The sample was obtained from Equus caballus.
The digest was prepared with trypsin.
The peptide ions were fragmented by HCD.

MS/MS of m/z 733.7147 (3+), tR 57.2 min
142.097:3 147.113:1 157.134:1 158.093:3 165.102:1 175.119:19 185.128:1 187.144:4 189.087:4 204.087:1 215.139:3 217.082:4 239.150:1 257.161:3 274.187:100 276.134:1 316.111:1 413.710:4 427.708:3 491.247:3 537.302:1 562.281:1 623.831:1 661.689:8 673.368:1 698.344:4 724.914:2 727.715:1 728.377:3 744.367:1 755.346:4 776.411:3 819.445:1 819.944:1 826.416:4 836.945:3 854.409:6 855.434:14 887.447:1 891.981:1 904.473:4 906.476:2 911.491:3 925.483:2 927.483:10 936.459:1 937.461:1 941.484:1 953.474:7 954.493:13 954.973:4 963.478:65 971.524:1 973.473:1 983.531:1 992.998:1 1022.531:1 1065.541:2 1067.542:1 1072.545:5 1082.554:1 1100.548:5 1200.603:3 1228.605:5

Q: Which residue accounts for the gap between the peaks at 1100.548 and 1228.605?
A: Between the peaks lies a gap of 128.057, matching glutamine (Q), for which the residue mass is 128.059.

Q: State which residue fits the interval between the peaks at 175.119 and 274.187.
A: Between the peaks lies a gap of 99.068, matching valine (V), for which the residue mass is 99.068.

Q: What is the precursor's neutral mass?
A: Taking the proton mass 1.00728 off the m/z and then multiplying by 3 gives 2198.122 Da.

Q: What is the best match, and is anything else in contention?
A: SEGPRNNVVFQPLSREDVR, firm

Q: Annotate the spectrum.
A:
274.19: y2
963.48: b17 2+
175.12: y1
954.49: y8-NH3
661.69: y17 3+
953.47: b9
854.41: b8
1228.61: b11
1100.55: b10
826.42: a8
954.97: b17-NH3 2+
755.35: b7
698.34: int(PLSRED)
217.08: b2
189.09: a2
257.16: y2-NH3
158.09: y1-NH3
836.95: y14 2+
427.71: b8 2+
906.48: y15-NH3 2+
925.48: a9
971.52: y8
623.83: y10 2+
727.72: parent-H2O 3+
937.46: b9-NH3 M+1
936.46: b9-NH3
673.37: y11 2+
744.37: y6-NH3
276.13: int(FQ)
Likely interfering peptide: LADTYQTLASEGAK (2+, m/z 734.37): y1 147.11, b2 185.13, y5 491.25, y6 562.28, y8 776.41, y9 904.47, y10 1067.54